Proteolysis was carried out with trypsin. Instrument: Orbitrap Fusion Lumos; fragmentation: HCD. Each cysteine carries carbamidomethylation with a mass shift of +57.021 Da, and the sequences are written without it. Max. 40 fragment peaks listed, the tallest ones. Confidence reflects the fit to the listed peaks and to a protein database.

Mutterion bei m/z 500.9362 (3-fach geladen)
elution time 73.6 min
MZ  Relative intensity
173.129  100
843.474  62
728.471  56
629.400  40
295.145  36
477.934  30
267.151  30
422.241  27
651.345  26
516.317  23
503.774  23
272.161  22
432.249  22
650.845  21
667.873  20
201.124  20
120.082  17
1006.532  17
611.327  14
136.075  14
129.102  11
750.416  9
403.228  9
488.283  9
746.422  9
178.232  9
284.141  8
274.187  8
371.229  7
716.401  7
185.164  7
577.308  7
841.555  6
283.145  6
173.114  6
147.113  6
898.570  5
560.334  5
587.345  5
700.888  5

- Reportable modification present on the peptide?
  The answer is no.

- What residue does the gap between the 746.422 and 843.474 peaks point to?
  It works out to 97.052, which fits proline (P) (residue mass 97.053).

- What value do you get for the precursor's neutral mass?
  1499.787 Da [(m/z − 1.00728) × 3].

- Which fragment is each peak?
  173.129 → a2
843.474 → y7
295.145 → internal FF
267.151 → internal FF-CO
422.241 → y7^2
651.345 → y10^2 M+1
503.774 → y8^2
272.161 → y5-NH3^2
432.249 → y4
650.845 → y10^2
201.124 → b2
120.082 → imm(F)
1006.532 → y8
136.075 → imm(Y)
129.102 → y1-H2O
746.422 → y6
284.141 → internal PW
577.308 → y9^2
147.113 → y1
560.334 → y5

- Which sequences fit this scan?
  TVFFYPWKPTSK, 0.99

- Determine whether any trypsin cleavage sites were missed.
  None.

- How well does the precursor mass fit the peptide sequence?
  The error is +3.6 ppm, given a calculated m/z of 500.9344.

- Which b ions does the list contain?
  b2.